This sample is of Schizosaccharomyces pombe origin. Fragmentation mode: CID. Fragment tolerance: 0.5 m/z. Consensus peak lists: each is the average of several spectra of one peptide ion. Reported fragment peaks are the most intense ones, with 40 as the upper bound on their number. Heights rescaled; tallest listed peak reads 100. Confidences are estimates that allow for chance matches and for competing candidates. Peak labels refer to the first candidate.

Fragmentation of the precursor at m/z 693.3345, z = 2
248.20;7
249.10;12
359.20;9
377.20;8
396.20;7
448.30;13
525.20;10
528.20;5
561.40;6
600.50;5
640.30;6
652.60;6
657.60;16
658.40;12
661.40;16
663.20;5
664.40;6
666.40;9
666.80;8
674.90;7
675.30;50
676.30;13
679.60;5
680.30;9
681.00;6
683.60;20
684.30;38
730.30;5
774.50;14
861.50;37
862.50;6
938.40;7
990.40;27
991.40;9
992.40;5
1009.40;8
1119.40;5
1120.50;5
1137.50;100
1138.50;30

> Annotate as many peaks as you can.
248.20 -> y2; 249.10 -> b2; 359.20 -> y3-H2O; 377.20 -> y3; 396.20 -> b3; 448.30 -> y4; 525.20 -> b4; 561.40 -> y5; 675.30 -> y6; 676.30 -> y6 13C; 684.30 -> prec-H2O^2; 774.50 -> y7; 861.50 -> y8; 862.50 -> y8 13C; 938.40 -> b8; 990.40 -> y9; 1009.40 -> b9; 1137.50 -> y10

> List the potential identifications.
{"TM(+15.99)FESVNLAETK": "99%"}